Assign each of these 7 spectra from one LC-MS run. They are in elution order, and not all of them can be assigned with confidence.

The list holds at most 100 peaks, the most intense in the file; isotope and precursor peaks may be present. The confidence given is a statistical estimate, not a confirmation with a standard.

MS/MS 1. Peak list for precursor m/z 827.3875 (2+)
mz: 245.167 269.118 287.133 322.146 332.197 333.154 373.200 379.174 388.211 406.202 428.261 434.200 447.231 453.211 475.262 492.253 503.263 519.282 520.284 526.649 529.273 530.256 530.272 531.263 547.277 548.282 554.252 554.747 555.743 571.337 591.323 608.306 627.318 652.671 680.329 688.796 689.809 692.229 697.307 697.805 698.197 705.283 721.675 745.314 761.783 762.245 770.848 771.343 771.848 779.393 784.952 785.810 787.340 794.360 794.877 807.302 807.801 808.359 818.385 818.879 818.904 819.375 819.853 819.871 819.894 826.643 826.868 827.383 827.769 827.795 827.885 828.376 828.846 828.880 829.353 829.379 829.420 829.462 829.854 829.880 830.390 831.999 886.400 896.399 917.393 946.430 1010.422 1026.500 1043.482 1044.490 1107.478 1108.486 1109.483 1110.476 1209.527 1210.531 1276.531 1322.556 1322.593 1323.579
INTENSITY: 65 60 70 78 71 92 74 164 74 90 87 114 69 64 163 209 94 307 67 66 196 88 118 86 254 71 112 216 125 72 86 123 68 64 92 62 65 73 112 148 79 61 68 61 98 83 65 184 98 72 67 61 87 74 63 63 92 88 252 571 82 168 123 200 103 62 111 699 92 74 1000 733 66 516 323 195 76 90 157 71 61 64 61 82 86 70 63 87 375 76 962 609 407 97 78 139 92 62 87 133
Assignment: IFANTPDSGC(cam)VLGM(ox)R (high, 99%)
Modifications: carbamidomethylation on C10 and oxidation on M14
Observed mass: 1652.760 Da
Order taken from the database: N4-T5, D7-C10, M14-R15
Fragment ions: [(827.885, "parent^2 13C"), (1107.478, "y10"), (827.383, "parent^2"), (1108.486, "y10 13C"), (818.879, "parent-NH3^2"), (1109.483, "y10 13C2"), (1043.482, "y10-CH4SO"), (829.353, "b8-NH3"), (547.277, "b5"), (818.385, "parent-H2O^2"), (492.253, "y4"), (819.871, "parent-NH3^2 13C2"), (529.273, "b5-H2O"), (819.375, "parent-NH3^2 13C"), (379.174, "y3"), (697.805, "y13^2 13C"), (530.272, "b5-H2O 13C"), (434.200, "int. FANT"), (554.252, "y10^2"), (697.307, "y13^2"), (333.154, "int. FAN"), (530.256, "b5-NH3"), (428.261, "y4-CH4SO"), (1322.593, "y12"), (591.323, "y5"), (322.146, "y2"), (1044.490, "y10-CH4SO 13C"), (332.197, "b3"), (548.282, "b5 13C"), (287.133, "int. ANT"), (946.430, "y9-CH4SO"), (627.318, "b6-NH3"), (770.848, "y14^2"), (1010.422, "y9"), (688.796, "y13-NH3^2"), (886.400, "b9-NH3")]

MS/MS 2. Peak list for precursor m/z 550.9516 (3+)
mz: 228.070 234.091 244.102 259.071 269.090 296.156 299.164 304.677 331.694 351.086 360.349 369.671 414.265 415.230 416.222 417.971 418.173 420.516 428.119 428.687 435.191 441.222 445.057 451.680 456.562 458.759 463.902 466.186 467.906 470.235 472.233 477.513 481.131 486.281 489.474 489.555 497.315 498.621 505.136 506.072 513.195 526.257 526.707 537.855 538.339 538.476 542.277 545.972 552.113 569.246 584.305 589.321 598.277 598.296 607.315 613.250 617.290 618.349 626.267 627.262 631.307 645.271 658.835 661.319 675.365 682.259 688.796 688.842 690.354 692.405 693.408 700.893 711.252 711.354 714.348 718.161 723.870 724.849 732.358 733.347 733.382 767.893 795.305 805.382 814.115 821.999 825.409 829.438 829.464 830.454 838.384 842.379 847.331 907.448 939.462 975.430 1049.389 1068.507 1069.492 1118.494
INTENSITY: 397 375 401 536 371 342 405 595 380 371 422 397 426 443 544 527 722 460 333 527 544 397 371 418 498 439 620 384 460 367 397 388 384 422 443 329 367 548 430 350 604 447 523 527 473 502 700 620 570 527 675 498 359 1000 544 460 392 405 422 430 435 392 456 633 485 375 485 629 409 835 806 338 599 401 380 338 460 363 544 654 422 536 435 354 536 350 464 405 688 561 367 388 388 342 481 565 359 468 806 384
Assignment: WGIIIENNLQEGHK (fairly high, 90%)
Modifications: none
Observed mass: 1649.833 Da
Order taken from the database: W1-I5, N8-L9, E11-K14
Fragment ions: [(598.296, "y5"), (939.462, "y8"), (1068.507, "y9"), (825.409, "y7"), (470.235, "y4")]

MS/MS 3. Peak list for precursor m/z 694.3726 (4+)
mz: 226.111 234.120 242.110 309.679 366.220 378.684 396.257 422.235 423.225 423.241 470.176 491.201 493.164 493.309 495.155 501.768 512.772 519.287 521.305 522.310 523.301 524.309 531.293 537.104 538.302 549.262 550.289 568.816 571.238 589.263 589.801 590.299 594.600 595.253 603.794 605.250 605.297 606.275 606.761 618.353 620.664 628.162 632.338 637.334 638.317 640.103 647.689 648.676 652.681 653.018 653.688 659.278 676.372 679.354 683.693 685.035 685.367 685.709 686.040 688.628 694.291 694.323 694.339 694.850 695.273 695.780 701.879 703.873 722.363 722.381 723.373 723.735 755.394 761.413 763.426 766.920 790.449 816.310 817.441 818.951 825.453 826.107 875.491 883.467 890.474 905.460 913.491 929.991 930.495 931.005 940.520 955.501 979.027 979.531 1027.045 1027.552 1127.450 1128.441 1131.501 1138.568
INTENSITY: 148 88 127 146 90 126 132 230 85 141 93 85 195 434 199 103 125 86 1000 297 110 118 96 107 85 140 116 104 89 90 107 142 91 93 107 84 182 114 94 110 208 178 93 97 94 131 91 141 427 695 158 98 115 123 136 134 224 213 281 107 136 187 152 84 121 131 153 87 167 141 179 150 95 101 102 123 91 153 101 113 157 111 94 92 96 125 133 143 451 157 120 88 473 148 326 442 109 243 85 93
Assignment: SNPPGLGVPPPQTLQLHSVTHVIEEK (low, 60%) or anything else (low, 40%)
Observed mass: 2773.461 Da
Fragment ions: [(653.018, "y17^3 13C"), (1027.552, "y18^2 13C"), (652.681, "y17^3"), (1027.045, "y18^2"), (685.367, "y18^3 13C"), (605.297, "b7-H2O"), (701.879, "y12-NH3^2"), (929.991, "y16^2"), (590.299, "y10^2 13C"), (722.381, "b8"), (549.262, "b6-NH3"), (685.035, "y18^3"), (512.772, "y9-NH3^2"), (766.920, "y13^2"), (606.275, "b7-NH3"), (826.107, "y23^3"), (589.801, "y10^2"), (817.441, "y14^2"), (637.334, "y11-H2O^2")]

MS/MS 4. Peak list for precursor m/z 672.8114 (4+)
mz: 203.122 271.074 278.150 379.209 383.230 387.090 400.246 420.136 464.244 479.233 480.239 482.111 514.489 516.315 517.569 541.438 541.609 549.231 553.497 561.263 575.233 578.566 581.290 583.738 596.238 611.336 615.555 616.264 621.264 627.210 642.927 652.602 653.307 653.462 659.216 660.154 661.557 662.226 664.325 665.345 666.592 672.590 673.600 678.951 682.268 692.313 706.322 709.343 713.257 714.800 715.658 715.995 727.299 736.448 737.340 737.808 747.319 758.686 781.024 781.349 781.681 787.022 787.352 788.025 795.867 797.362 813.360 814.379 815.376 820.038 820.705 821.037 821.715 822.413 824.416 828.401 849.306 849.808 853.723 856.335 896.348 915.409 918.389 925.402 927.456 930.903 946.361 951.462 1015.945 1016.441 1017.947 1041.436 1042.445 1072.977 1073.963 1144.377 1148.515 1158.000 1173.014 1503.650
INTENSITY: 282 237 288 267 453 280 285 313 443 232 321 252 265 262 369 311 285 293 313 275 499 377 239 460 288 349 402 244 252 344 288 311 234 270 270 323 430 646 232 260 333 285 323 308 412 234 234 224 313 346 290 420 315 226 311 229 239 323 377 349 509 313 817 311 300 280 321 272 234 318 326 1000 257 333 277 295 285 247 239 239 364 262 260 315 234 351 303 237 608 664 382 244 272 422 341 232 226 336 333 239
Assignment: MVVSQIDGHMSGQMVEHLMNSVMK (fairly high, 90%)
Modifications: none
Observed mass: 2687.216 Da
Order taken from the database: M1-V2, S4-I6, D7-M10, S11-E16, L18-N20, S21-V22, M23-K24
Fragment ions: [(787.352, "y14-NH3^2"), (1016.441, "y18^2 13C"), (1015.945, "y18^2"), (464.244, "y4"), (822.413, "y7"), (480.239, "y8^2"), (820.038, "y22^3"), (925.402, "b17-NH3^2"), (787.022, "y21^3"), (795.867, "y14^2"), (278.150, "y2"), (203.122, "a2"), (561.263, "y5-NH3"), (692.313, "y6-NH3")]

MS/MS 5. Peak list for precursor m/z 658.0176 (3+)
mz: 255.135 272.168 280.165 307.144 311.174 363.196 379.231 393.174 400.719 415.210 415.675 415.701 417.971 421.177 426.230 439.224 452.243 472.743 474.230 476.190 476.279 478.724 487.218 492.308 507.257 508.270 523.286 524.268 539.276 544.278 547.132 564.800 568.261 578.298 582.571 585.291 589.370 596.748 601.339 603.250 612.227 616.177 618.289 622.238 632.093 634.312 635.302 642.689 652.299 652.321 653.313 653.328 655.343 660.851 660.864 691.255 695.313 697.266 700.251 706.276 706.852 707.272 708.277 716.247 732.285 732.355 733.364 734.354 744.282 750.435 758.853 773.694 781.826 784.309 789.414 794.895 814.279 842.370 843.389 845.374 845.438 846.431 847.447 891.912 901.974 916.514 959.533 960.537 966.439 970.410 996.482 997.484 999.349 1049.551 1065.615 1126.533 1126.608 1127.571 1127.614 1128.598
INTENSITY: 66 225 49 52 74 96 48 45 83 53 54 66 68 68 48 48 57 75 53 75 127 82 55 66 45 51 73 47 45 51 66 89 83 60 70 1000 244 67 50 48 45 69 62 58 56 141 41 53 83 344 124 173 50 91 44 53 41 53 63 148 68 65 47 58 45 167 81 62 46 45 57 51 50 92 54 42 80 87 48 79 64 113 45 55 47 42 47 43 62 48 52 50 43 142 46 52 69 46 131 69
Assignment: EPPSLQPPPALLFPTDPR (fairly high, 90%)
Modifications: none
Observed mass: 1971.031 Da
Order taken from the database: E1-L5, P9-L11, P14-D16, P17-R18
Fragment ions: [(585.291, "y5"), (652.321, "b6"), (272.168, "y2"), (653.328, "b6 13C"), (732.355, "y6"), (634.312, "b6-H2O"), (1127.614, "b11"), (476.279, "int. PPPAL"), (846.431, "b8"), (363.196, "int. PPPA"), (568.261, "y5-NH3"), (733.364, "y6 13C"), (1126.608, "y10"), (492.308, "int. PPALL"), (845.438, "y7"), (996.482, "b10-H2O"), (997.484, "b10-H2O 13C"), (379.231, "int. PPAL"), (426.230, "int. PSLQ"), (524.268, "b5"), (393.174, "b4-H2O"), (660.864, "y12^2"), (635.302, "b6-NH3")]

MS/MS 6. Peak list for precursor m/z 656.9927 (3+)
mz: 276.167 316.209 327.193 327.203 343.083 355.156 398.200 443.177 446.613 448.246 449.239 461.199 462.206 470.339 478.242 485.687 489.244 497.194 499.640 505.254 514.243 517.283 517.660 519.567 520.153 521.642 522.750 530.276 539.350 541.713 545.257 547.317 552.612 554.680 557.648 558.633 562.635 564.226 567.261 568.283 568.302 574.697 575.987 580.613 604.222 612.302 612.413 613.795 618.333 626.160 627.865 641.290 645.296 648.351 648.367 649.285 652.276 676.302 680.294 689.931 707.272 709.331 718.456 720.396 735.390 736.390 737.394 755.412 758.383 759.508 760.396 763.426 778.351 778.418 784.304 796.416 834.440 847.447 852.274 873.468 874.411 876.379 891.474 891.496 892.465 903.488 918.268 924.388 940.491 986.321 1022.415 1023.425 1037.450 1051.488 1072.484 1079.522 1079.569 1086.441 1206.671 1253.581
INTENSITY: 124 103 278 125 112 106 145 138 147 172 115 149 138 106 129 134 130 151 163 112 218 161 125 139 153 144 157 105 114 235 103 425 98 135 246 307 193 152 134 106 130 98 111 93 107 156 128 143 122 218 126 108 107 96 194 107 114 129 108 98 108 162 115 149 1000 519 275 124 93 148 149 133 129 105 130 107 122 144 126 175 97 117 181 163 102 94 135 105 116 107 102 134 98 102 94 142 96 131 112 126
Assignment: NVIMFLGDGMGVSTVTATR (fairly high, 90%)
Modifications: none
Observed mass: 1967.956 Da
Order taken from the database: N1-I3, M4-D8, G9-M10, G11-V12, T16-A17, T18-R19
Fragment ions: [(735.390, "y7"), (736.390, "y7 13C"), (547.317, "y5"), (737.394, "y7 13C2"), (648.367, "y6"), (873.468, "y9-H2O"), (448.246, "y4"), (891.496, "y9"), (327.203, "b3"), (276.167, "y2"), (1079.569, "y11"), (758.383, "b7-NH3")]

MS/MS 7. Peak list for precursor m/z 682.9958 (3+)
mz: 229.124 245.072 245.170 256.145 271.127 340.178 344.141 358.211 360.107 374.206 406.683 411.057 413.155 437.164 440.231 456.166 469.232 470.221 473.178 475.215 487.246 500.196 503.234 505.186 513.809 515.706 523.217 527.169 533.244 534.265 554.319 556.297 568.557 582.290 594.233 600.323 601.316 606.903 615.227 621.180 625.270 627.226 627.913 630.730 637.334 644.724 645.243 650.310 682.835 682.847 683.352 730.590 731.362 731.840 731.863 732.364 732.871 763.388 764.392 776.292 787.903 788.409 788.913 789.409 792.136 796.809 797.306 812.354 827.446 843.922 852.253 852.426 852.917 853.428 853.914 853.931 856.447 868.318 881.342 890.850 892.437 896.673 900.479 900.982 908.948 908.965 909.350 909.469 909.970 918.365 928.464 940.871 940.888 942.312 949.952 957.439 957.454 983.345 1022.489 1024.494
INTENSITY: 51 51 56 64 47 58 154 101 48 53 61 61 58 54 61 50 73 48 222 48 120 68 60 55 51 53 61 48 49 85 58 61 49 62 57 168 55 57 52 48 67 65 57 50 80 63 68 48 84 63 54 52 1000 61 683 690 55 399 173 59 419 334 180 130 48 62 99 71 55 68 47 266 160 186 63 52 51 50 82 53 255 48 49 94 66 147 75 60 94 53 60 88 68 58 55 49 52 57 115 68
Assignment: DDLELPWRPLYDMVER (fairly high, 90%)
Modifications: none
Observed mass: 2045.966 Da
Order taken from the database: P6-R8, P9-L10, Y11-D12, M13-R16
Fragment ions: [(731.362, "y11^2"), (732.364, "y11^2 13C2"), (731.863, "y11^2 13C"), (787.903, "y12^2"), (788.409, "y12^2 13C"), (852.426, "y13^2"), (473.178, "b4"), (788.913, "y12^2 13C2"), (344.141, "b3"), (908.965, "y14^2"), (789.409, "y12^2 13C3"), (1022.489, "y8"), (909.970, "y14^2 13C2"), (534.265, "y4"), (812.354, "y6"), (406.683, "y6^2"), (523.217, "int. LYDM"), (503.234, "y8-NH3^2"), (909.469, "y14^2 13C"), (732.871, "y11^2 13C3"), (374.206, "int. PLY")]

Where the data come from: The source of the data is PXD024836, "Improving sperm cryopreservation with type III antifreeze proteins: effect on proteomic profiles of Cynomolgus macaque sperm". Experimental condition: organism: Macaca fascicularis; material: sperm. Digested with trypsin. Instrument = timsTOF Pro.